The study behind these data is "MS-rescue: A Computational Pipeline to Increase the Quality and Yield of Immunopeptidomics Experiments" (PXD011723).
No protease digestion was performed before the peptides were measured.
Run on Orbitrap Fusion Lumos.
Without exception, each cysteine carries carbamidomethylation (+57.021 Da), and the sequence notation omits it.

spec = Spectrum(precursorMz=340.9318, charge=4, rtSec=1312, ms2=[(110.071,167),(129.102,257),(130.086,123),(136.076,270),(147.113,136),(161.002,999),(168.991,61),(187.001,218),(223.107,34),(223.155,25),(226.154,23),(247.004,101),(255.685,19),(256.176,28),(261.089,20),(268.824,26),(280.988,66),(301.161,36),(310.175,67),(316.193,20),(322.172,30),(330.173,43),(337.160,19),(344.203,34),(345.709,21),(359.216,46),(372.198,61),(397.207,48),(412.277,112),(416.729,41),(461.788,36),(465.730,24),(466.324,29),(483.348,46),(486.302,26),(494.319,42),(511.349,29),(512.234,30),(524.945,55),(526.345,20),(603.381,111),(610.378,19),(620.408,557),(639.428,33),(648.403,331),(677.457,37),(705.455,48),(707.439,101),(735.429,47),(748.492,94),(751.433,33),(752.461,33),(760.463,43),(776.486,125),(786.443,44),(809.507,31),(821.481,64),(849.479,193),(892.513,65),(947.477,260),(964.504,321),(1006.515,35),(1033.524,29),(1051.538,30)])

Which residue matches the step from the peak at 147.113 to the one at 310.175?
The difference is 163.062, which corresponds to tyrosine (Y), residue mass 163.063.

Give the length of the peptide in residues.
11 residues long.

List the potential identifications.
RVRVHSNDSYK
Posterior probability: 99%

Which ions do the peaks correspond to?
620.408 = a5+, 648.403 = b5+, 964.504 = b8+, 136.076 = immonium Y, 947.477 = b8-NH3+, 129.102 = y1-H2O+, 849.479 = b7+, 110.071 = immonium H, 147.113 = y1+, 130.086 = y1-NH3+, 412.277 = b3+, 707.439 = a6+, 310.175 = y2+, 821.481 = a7+, 397.207 = y3+, 735.429 = b6+, 483.348 = a4+, 359.216 = b6-H2O++, 494.319 = b4-NH3+, 416.729 = b7-NH3++, 512.234 = y4+, 1051.538 = b9+, 322.172 = b8+++, 1033.524 = b9-H2O+, 511.349 = b4+, 256.176 = b2+, 316.193 = b5-NH3++

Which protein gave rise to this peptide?
WD repeat-containing protein 89 (WDR89, Q96FK6), residues 372 to 382.

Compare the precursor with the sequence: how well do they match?
Referenced to the computed m/z of 340.9325, the error is -1.9 ppm.

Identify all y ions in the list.
y1, y2, y3 and y4.